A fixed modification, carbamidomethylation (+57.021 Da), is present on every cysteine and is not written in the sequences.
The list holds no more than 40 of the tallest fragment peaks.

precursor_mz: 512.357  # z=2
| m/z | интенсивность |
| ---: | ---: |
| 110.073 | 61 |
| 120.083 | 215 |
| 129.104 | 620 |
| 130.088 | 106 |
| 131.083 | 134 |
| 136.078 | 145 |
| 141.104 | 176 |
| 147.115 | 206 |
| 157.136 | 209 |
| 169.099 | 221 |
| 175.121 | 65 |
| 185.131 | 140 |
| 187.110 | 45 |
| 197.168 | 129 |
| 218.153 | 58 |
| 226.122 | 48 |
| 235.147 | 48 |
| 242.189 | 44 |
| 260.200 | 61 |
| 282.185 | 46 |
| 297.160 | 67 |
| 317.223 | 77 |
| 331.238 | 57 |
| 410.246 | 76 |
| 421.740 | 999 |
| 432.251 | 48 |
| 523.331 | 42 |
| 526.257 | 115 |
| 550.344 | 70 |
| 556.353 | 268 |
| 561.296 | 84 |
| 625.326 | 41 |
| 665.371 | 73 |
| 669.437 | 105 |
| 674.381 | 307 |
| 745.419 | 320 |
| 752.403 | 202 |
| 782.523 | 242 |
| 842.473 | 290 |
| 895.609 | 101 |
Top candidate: KIILPQAIK (99%)
Modifications: none | Molecular formula: C49H90N12O11 | Intensity explained: 28% | Bond coverage: 7 of 8 | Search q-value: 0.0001 | Protein: Amino acid ABC transporter substrate-binding protein/permease (RAK27_02840, A0AAW9K1D5) | Position in protein: 397-405
Explained peaks:
129.104	y1-H2O
130.088	y1-NH3
147.115	y1
242.189	b2
260.200	y2
331.238	y3
556.353	y5
669.437	y6
782.523	y7
895.609	y8

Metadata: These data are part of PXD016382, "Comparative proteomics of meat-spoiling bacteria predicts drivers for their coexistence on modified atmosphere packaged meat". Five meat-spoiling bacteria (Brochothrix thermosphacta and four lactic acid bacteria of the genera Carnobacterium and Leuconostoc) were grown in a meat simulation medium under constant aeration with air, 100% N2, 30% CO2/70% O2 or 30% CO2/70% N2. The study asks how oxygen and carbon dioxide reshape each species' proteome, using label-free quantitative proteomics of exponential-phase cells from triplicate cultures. Proteins were digested with trypsin. Spectra were recorded on Q Exactive HF-X using HCD fragmentation.